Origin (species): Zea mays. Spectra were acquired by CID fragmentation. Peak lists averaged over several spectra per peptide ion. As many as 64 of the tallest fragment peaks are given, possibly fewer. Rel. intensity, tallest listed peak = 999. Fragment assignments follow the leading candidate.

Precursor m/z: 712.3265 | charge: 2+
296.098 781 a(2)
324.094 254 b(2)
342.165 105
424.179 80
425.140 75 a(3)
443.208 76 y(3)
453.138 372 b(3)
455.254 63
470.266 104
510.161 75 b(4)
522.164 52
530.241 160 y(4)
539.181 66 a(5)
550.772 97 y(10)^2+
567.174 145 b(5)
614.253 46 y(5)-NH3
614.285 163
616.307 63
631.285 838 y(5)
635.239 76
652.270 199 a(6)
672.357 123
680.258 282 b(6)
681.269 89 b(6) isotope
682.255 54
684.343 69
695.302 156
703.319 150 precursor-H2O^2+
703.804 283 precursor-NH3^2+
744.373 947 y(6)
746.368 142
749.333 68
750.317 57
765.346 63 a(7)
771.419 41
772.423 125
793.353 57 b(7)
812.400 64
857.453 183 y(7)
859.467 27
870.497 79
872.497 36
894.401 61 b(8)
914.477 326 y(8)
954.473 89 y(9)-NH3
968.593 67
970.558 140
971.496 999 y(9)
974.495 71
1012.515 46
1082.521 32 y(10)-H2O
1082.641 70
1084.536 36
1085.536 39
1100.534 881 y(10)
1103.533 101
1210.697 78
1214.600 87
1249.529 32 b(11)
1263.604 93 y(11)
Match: C[+57.0215]YEGGIITSMHR
Probability: 0.99
PTMs: carbamidomethylation on C1
Theoretical neutral mass: 1422.6384 Da
Matched intensity: 76%
Bonds covered: 10 of 11
Order taken from the database: M10-H11